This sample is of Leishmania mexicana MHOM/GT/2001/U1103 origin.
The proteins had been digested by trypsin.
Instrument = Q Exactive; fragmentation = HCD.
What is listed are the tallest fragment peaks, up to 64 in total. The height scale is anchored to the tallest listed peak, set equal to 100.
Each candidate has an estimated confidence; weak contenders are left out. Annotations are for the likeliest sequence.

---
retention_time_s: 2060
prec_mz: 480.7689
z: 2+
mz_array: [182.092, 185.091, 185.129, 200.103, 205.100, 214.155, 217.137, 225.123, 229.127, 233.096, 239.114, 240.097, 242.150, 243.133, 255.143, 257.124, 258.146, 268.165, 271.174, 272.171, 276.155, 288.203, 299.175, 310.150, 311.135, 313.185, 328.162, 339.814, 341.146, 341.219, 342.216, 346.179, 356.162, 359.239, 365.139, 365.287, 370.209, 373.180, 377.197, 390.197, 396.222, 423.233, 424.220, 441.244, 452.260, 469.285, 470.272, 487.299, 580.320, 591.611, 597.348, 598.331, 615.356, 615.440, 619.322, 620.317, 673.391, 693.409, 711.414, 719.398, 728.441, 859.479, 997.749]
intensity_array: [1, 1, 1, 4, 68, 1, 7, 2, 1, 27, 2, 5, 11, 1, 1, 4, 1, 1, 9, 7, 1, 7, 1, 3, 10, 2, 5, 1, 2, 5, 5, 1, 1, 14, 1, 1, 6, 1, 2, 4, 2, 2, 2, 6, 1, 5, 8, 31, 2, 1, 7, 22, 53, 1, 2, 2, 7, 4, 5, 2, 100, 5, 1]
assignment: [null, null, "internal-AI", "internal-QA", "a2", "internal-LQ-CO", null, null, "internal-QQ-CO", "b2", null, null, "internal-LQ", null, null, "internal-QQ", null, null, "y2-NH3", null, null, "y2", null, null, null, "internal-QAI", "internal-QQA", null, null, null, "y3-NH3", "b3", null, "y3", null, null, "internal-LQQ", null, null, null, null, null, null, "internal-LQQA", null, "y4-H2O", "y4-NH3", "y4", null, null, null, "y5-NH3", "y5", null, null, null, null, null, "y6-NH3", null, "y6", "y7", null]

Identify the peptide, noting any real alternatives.
TMLQQAIR
ID confidence: almost certain, 99%

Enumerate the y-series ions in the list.
y2, y3, y4, y5, y6 and y7.

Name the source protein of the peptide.
EF-hand domain-containing protein (LMXM_11_0810, E9ANM5), residues 137 to 144.

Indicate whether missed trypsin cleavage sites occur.
None were missed.

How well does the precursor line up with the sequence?
Computed m/z 480.7684, giving +1.1 ppm error.